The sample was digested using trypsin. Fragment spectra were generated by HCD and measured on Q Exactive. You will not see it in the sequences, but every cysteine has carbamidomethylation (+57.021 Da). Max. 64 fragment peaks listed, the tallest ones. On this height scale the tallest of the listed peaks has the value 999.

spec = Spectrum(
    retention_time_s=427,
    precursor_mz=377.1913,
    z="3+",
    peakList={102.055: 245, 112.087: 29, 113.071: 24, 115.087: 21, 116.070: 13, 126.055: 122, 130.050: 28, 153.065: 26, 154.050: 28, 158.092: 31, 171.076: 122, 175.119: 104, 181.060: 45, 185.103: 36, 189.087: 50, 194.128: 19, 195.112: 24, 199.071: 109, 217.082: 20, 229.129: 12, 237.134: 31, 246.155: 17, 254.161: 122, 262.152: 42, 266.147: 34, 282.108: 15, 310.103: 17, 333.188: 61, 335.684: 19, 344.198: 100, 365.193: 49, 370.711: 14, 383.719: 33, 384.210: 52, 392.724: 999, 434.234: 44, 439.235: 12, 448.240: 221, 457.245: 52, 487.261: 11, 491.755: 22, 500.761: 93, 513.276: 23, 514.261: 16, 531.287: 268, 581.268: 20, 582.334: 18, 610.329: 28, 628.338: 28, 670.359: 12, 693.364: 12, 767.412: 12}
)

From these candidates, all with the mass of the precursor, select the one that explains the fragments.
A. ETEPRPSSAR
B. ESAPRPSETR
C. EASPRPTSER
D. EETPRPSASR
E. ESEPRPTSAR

E. Matched ions (b and y): 4 for A, 4 for B, 2 for C, 4 for D and 11 for E.

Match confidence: secure
Ions assigned: 102.055 = a1 | 112.087 = Imm-R-NH3 | 158.092 = y1-NH3 | 175.119 = y1 | 189.087 = a2 | 199.071 = b2-H2O | 217.082 = b2 | 229.129 = y2-NH3 | 246.155 = y2 | 254.161 = internal PR | 262.152 = y7^3 | 266.147 = y5^2 | 333.188 = y3 | 335.684 = y6-NH3^2 | 344.198 = y6^2 | 383.719 = y7-H2O^2 | 384.210 = y7-NH3^2 | 392.724 = y7^2 | 434.234 = y4 | 448.240 = y8-H2O^2 | 457.245 = y8^2 | 491.755 = y9-H2O^2 | 500.761 = y9^2 | 513.276 = y5-H2O | 514.261 = y5-NH3 | 531.287 = y5 | 581.268 = b5-H2O | 610.329 = internal PRPTSA | 670.359 = y6-NH3 | 767.412 = y7-NH3